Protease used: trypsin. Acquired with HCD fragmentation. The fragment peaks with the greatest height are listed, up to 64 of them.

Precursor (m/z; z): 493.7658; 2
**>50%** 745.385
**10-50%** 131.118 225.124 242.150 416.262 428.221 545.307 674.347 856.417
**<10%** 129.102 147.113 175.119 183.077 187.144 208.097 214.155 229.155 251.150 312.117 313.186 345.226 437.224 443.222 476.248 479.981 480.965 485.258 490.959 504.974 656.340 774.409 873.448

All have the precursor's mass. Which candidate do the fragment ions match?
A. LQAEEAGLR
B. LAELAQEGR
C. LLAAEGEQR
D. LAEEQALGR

Candidate A, LQAEEAGLR. The counts of b and y ions that match are 10 for A, 3 for B, 3 for C and 6 for D.

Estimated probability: 99%
Identified fragments:
y1 175.119
a2 214.155
b2-NH3 225.124
b2 242.150
b3 313.186
y3 345.226
y4 416.262
y8-H2O(2+) 428.221
y8(2+) 437.224
precursor-NH3(2+) 485.258
y5 545.307
y6-H2O 656.340
y6 674.347
y7 745.385
y8-NH3 856.417
y8 873.448